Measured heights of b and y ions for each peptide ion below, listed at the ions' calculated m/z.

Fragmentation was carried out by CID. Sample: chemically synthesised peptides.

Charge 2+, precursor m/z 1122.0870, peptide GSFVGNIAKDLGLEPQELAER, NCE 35
375.199,20 y(3); 488.283,70 y(4); 617.325,30 y(5); 675.346,40 b(7); 701.372,30 b(14) 2+;
745.384,20 y(6); 746.383,40 b(8); 749.899,20 b(15) 2+; 784.918,10 y(14) 2+; 841.460,30 y(15) 2+;
842.437,999 y(7); 874.478,30 b(9); 898.481,30 y(16) 2+; 926.992,110 y(17) 2+; 971.479,370 y(8);
976.526,80 y(18) 2+; 989.505,240 b(10); 1050.060,90 y(19) 2+; 1084.563,160 y(9); 1102.589,160 b(11);
1141.585,509 y(10); 1159.611,50 b(12); 1254.669,470 y(11); 1272.695,100 b(13); 1369.696,500 y(12);
1401.737,300 b(14); 1497.791,250 y(13); 1498.790,200 b(15); 1568.828,380 y(14); 1626.849,20 b(16);
1681.912,50 y(15); 1755.891,30 b(17); 1795.955,10 y(16); 1852.976,50 y(17); 1868.975,20 b(18);
1940.012,10 b(19)

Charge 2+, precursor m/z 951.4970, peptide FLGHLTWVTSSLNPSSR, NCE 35
446.236,310 y(4); 455.240,100 b(4); 560.279,220 y(5); 568.324,290 b(5); 669.372,220 b(6);
673.363,130 y(6); 724.381,20 y(13) 2+; 760.395,210 y(7); 777.409,20 b(14) 2+; 792.910,160 y(14) 2+;
821.421,230 y(15) 2+; 847.427,310 y(8); 855.451,310 b(7); 877.963,30 y(16) 2+; 954.520,30 b(8);
1047.543,619 y(10); 1055.567,120 b(9); 1142.599,90 b(10); 1229.631,60 b(11); 1233.622,689 y(11);
1334.670,999 y(12); 1342.715,120 b(12); 1447.754,370 y(13); 1456.758,410 b(13); 1553.811,10 b(14);
1640.843,10 b(15); 1641.834,30 y(15); 1727.875,20 b(16)

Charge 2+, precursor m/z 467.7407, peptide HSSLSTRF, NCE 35
166.086,70 y(1); 225.098,619 b(2); 256.627,10 b(5) 2+; 312.130,20 b(3); 322.187,20 y(2);
385.201,390 b(7) 2+; 399.211,20 y(7) 2+; 423.235,90 y(3); 425.214,50 b(4); 510.267,140 y(4);
512.246,20 b(5); 623.351,170 y(5); 710.383,999 y(6); 769.395,30 b(7); 797.415,629 y(7)

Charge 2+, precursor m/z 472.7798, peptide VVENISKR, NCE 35
175.119,300 y(1); 199.144,290 b(2); 303.214,90 y(2); 309.190,70 y(5) 2+; 328.187,70 b(3);
373.711,639 y(6) 2+; 385.724,50 b(7) 2+; 390.246,509 y(3); 423.246,789 y(7) 2+; 442.230,210 b(4);
503.330,529 y(4); 555.314,80 b(5); 617.373,569 y(5); 642.346,30 b(6); 746.416,999 y(6);
770.441,90 b(7); 845.484,30 y(7)

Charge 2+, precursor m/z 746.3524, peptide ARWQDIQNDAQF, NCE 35
228.146,20 b(2); 294.145,70 y(2); 365.182,40 y(3); 414.225,20 b(3); 480.209,30 y(4);
542.283,110 b(4); 564.265,50 b(9) 2+; 594.252,80 y(5); 599.784,170 b(10) 2+; 657.310,70 b(5);
663.813,999 b(11) 2+; 710.834,40 y(11) 2+; 722.310,210 y(6); 770.394,310 b(6); 835.394,30 y(7);
898.453,200 b(7); 950.421,30 y(8); 1012.496,80 b(8); 1078.480,10 y(9); 1127.523,100 b(9);
1198.560,200 b(10); 1264.559,50 y(10); 1326.619,10 b(11)

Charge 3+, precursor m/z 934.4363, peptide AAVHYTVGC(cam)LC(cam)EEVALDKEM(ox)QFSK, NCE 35
379.209,100 b(4); 381.213,30 y(3); 400.208,20 b(8) 2+; 457.226,70 y(7) 2+; 509.272,20 y(4);
514.740,80 y(8) 2+; 542.272,160 b(5); 571.282,30 y(9) 2+; 606.800,30 y(10) 2+; 616.781,20 b(11) 2+;
643.320,90 b(6); 656.307,70 y(5); 681.302,20 b(12) 2+; 720.856,70 y(12) 2+; 742.388,140 b(7);
745.824,50 b(13) 2+; 785.350,90 y(6); 795.358,50 b(14) 2+; 799.410,60 b(8); 830.877,20 b(15) 2+;
865.392,30 y(14) 2+; 887.419,140 b(16) 2+; 913.445,999 y(7); 921.934,20 y(15) 2+; 959.440,40 b(9);
1001.950,40 y(16) 2+; 1028.472,160 y(8); 1030.460,609 y(17) 2+; 1072.524,70 b(10); 1073.501,100 b(19) 2+;
1079.995,280 y(18) 2+; 1130.518,839 y(19) 2+; 1141.556,120 y(9); 1147.019,50 b(20) 2+; 1211.048,40 b(21) 2+;
1212.593,959 y(10); 1232.555,30 b(11); 1280.579,140 y(21) 2+; 1284.582,40 b(22) 2+; 1311.661,50 y(11);
1328.098,10 b(23) 2+; 1361.598,30 b(12); 1440.704,20 y(12); 1490.640,40 b(13); 1569.746,10 y(13);
1589.709,50 b(14); 1660.746,30 b(15); 1773.830,20 b(16); 1888.857,20 b(17)

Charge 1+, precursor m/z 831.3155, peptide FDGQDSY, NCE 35
263.103,100 b(2); 269.113,10 y(2); 320.124,60 b(3); 384.140,40 y(3); 448.183,370 b(4);
512.199,60 y(4); 563.210,999 b(5); 569.220,250 y(5); 650.242,899 b(6); 684.247,50 y(6)

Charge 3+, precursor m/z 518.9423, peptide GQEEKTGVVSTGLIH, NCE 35
156.077,71 y(1); 186.087,71 b(2); 314.177,107 y(6) 2+; 315.130,36 b(3); 363.711,285 y(7) 2+;
382.245,71 y(3); 415.206,214 b(8) 2+; 439.266,678 y(4); 441.756,36 y(9) 2+; 444.173,71 b(4);
464.740,999 b(9) 2+; 492.280,107 y(10) 2+; 508.256,428 b(10) 2+; 540.314,392 y(5); 556.327,36 y(11) 2+;
558.780,464 b(11) 2+; 572.267,71 b(5); 587.291,71 b(12) 2+; 620.848,214 y(12) 2+; 627.346,892 y(6);
643.833,71 b(13) 2+; 673.315,36 b(6); 685.370,500 y(13) 2+; 700.375,107 b(14) 2+; 726.414,250 y(7);
829.405,321 b(8); 928.473,107 b(9)

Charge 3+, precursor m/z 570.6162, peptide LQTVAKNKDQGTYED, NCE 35
242.150,150 b(2); 263.087,20 y(2); 343.198,30 b(3); 426.151,20 y(3); 442.266,20 b(4);
499.785,40 b(9) 2+; 527.198,230 y(4); 634.791,90 y(11) 2+; 642.849,30 b(12) 2+; 684.326,170 y(12) 2+;
712.278,30 y(6); 724.381,120 b(13) 2+; 734.849,999 y(13) 2+; 788.902,809 b(14) 2+; 798.879,50 y(14) 2+